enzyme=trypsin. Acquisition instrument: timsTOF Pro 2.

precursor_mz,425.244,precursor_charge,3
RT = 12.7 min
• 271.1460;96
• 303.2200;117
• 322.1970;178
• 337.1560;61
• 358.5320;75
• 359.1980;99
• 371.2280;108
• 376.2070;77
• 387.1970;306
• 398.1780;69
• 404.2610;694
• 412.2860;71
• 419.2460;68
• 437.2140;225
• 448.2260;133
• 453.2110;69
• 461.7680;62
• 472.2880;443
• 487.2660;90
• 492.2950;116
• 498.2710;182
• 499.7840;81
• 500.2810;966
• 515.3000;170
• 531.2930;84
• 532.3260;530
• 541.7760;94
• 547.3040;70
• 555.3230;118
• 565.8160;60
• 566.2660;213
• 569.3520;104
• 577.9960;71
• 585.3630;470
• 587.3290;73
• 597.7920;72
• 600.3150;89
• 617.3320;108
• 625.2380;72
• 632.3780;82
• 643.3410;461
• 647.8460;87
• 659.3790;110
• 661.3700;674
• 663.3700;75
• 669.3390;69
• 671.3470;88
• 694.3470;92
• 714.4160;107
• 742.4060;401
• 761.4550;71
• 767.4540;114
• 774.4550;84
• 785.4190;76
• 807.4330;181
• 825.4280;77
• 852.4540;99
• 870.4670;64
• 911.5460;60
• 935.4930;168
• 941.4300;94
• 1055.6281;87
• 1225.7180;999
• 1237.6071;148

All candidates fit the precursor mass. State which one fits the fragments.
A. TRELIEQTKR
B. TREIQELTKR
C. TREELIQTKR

Best fit: A

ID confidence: 0.99
Fragment annotation:
404.2610 → y(3)
532.3260 → y(4)
661.3700 → y(5)
774.4550 → y(6)
387.1970 → b(3)
500.2810 → b(4)
742.4060 → b(6)
870.4670 → b(7)
515.3000 → y(4)-17
643.3410 → y(5)-18
499.7840 → y(8)-18(2+)
852.4540 → b(7)-18
359.1980 → a(3)
472.2880 → a(4)
714.4160 → a(6)
419.2460 → p-18(3+)